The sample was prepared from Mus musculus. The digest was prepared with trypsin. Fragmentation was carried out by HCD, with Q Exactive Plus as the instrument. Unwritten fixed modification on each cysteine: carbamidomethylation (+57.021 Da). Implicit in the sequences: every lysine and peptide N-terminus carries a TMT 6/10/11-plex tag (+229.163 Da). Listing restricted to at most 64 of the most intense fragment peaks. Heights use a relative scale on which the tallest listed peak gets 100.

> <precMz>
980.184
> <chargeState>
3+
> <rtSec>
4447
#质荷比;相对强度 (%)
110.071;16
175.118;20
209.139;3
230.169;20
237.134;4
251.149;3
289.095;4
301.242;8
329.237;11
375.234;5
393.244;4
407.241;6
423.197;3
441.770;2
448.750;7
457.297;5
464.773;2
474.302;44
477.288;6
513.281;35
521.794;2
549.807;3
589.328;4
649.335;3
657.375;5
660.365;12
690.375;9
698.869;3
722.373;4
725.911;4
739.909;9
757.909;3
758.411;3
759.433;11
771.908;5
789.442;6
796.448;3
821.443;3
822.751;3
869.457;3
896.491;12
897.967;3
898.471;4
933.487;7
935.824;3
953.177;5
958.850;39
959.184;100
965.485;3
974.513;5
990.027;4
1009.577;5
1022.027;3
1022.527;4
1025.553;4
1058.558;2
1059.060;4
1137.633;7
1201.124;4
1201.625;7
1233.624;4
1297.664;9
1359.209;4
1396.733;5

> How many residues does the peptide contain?
Residue count: 25.

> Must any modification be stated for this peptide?
Yes, it bears oxidation on M9.

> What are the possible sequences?
VQAERPDTM[Oxidation]LGVVCGALHVADVSLR (0.99)

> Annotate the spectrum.
- imm H, 110.071
- y1, 175.118
- int. HV-CO, 209.139
- tag ion, 230.169
- int. HV, 237.134
- int. LH, 251.149
- int. CGA, 289.095
- a1, 301.242
- b1, 329.237
- y3, 375.234
- b5++, 407.241
- int. HVAD, 423.197
- y8++, 448.750
- b2, 457.297
- y4, 474.302
- b7++, 513.281
- y5, 589.328
- y12++, 649.335
- b4, 657.375
- y6, 660.365
- y13++, 698.869
- b11++, 722.373
- y7, 759.433
- b12++, 771.908
- b5-NH3, 796.448
- b13++, 821.443
- y8, 896.491
- y17-H2O++, 897.967
- y17-H2O++ 13C, 898.471
- precursor-CH4SO+++, 958.850
- precursor-CH4SO+++ 13C, 959.184
- b16++, 965.485
- precursor-NH3+++, 974.513
- y9, 1009.577
- b17++, 1022.027
- b17++ 13C, 1022.527
- b7, 1025.553
- y11, 1137.633
- y12, 1297.664
- y13, 1396.733